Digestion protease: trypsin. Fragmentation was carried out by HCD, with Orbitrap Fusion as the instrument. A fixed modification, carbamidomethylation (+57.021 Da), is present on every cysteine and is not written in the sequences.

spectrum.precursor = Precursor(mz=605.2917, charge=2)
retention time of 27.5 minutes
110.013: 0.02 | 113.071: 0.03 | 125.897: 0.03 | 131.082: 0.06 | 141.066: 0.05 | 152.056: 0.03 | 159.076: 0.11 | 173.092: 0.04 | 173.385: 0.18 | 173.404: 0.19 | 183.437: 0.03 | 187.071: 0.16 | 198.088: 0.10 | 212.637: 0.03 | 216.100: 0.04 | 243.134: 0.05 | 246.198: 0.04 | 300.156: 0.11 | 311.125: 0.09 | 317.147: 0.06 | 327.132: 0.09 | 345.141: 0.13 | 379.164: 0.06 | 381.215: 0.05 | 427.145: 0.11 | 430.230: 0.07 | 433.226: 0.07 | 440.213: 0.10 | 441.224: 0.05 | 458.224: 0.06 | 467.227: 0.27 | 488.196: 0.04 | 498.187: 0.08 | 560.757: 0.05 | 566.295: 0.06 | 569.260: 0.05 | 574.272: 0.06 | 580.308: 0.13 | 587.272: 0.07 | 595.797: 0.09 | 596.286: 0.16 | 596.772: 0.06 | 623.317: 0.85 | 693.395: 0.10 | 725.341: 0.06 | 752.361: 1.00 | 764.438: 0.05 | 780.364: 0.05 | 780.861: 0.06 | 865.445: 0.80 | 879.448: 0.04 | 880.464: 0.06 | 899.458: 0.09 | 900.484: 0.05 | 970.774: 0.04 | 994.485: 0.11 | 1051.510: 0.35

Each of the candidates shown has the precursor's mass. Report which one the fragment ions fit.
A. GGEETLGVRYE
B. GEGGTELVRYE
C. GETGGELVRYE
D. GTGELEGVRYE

Select D (GTGELEGVRYE). Matched ions (b and y): 6 for A, 5 for B, 8 for C and 15 for D.

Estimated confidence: 99%
Fragment assignments:
y2: 311.125
y3: 467.227
y4: 566.295
y5: 623.317
y6: 752.361
y7: 865.445
y7++: 433.226
y8: 994.485
y9: 1051.510
b2: 159.076
b3: 216.100
b4: 345.141
b5: 458.224
b6: 587.272
b9: 899.458
b2-H2O: 141.066
b3-H2O: 198.088
b4-H2O: 327.132
b5-H2O: 440.213
b6-H2O: 569.260
b9-H2O++: 441.224
a2: 131.082
a4: 317.147
a5: 430.230
parent-H2O++: 596.286
GE internal: 187.071
EL internal: 243.134
GEL internal: 300.156